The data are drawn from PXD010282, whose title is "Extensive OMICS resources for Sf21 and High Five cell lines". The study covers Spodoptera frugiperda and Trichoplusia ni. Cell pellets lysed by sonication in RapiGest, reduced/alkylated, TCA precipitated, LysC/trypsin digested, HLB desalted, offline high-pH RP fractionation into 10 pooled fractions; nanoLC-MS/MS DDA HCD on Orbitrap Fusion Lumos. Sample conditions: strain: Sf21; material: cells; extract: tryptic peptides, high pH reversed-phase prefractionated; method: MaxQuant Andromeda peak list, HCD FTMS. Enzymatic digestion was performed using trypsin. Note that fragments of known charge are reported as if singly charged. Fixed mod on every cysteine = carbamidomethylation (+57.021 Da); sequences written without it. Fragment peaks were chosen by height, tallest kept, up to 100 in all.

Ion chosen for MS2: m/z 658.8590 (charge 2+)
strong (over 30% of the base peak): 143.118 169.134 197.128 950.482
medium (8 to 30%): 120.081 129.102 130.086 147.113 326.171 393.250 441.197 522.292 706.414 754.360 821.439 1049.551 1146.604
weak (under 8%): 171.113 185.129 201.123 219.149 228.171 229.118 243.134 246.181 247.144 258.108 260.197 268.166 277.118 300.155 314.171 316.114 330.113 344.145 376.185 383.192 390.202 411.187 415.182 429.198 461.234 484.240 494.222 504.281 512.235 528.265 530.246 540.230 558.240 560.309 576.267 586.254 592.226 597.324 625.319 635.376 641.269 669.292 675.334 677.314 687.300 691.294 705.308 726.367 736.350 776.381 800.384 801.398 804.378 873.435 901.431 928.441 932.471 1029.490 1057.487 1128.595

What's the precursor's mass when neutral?
The value is 1315.703 Da, the product of (m/z − 1.00728) and 2.

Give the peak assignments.
147.11 = y1 +K | 246.18 = y2 +V | 393.25 = y3 +F | 522.29 = y4 +E | 635.38 = y5 +L | 706.41 = y6 +A | 821.44 = y7 +D | 950.48 = y8 +E | 1049.55 = y9 +V | 1146.60 = y10 +P | 171.11 = b2 +GI | 268.17 = b3 +P | 129.10 = y1-H2O | 130.09 = y1-NH3 | 228.17 = y2-H2O | 504.28 = y4-H2O | 932.47 = y8-H2O | 1128.60 = y10-H2O | 143.12 = a2 | 169.13 = internal PV-CO | 185.13 = internal AL | 197.13 = internal PV | 201.12 = internal VE-CO | 219.15 = internal FV-CO | 229.12 = internal VE | 243.13 = internal LE | 247.14 = internal FV | 277.12 = internal EF | 300.16 = internal DAL | 314.17 = internal ALE | 316.11 = internal EDA | 326.17 = internal PVE | 344.15 = internal VED | 376.19 = internal EFV | 390.20 = internal LEF | 415.18 = internal VEDA | 429.20 = internal EDAL | 441.20 = internal PVED | 512.24 = internal PVEDA | 625.32 = internal PVEDAL | 120.08 = F immonium

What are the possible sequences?
GIPVEDALEFVK
ID confidence: very strong

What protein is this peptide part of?
SFRICE_035311 (SFRICE_035311, A0A2H1WQL2, Spodoptera frugiperda), residues 41 to 52.

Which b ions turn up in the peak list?
b2 and b3.

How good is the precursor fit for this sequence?
We calculate m/z 658.8585, so the error is +0.8 ppm.

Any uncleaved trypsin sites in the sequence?
No missed cleavages.